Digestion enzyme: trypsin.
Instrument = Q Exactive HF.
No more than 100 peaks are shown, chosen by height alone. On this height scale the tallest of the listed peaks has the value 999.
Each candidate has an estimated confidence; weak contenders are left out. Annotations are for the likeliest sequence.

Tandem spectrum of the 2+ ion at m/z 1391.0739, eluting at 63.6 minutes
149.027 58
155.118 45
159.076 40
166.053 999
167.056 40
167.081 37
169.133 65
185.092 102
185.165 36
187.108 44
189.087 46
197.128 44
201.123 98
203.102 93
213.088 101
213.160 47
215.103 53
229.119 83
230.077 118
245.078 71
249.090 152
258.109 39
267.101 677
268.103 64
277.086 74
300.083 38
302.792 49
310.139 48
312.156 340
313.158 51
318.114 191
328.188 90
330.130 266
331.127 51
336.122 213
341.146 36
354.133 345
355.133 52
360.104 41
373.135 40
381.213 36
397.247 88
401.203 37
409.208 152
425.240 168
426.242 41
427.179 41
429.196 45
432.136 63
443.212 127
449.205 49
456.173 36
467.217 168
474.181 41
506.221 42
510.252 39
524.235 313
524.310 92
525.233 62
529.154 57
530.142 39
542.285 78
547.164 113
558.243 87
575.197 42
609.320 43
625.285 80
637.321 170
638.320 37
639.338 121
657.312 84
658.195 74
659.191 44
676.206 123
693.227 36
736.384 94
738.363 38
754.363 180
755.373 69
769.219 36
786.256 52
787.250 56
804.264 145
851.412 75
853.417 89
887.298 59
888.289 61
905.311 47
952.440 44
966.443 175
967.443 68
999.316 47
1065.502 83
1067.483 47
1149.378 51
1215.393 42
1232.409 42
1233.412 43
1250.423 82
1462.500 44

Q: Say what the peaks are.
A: 166.053 y1 +M(ox); 267.101 y2 +T; 354.133 y3 +S; 467.217 y4 +L; 230.077 b2 +ND; 432.136 b4 +SD; 547.164 b5 +D; 676.206 b6 +E; 804.264 b7 +Q; 905.311 b8 +T; 1149.378 b10 +ED; 1250.423 b11 +T; 1462.500 b13 +PD; 203.102 y2-CH4SO; 249.090 y2-H2O; 336.122 y3-H2O; 449.205 y4-H2O; 300.083 b3-NH3; 529.154 b5-H2O; 658.195 b6-H2O; 786.256 b7-H2O; 887.298 b8-H2O; 888.289 b8-NH3; 1232.409 b11-H2O; 1233.412 b11-NH3; 169.133 internal PV-CO; 185.092 internal PD-CO; 185.165 internal IV-CO; 187.108 internal VD-CO; 189.087 internal ST; 197.128 internal PV; 201.123 internal LS; 213.088 internal PD; 213.160 internal IV; 215.103 internal VD; 229.119 internal DI; 245.078 internal DE; 258.109 internal EQ; 310.139 internal PDP; 312.156 internal DPV; 328.188 internal VDI; 330.130 internal VDD; 360.104 internal DDE; 373.135 internal DEQ; 409.208 internal PDPV; 425.240 internal PVDI; 427.179 internal DPVD; 429.196 internal VDDV; 443.212 internal DIVD; 474.181 internal DEQT; 524.235 internal PDPVD; 524.310 internal PVDIV; 637.321 internal PDPVDI; 639.338 internal PVDIVD; 167.056 y1 iso1; 268.103 y2 iso1; 313.158 internal DPV iso1; 355.133 y3 iso1; 426.242 internal PVDI iso1; 525.233 internal PDPVD iso1; 638.320 internal PDPVDI iso1

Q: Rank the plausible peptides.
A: NDSDDEQTEDTPDPVDIVDDVLSTM(ox), 0.99

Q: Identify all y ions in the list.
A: y1, y2, y3 and y4.

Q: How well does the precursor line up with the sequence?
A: The calculated value is m/z 1391.0744, and the resulting error is -0.3 ppm.

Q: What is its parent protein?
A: Uncharacterized protein (CNMCM8927_007681, A0AAN5YNG4, Aspergillus lentulus), residues 115 to 139.

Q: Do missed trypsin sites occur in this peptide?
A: No.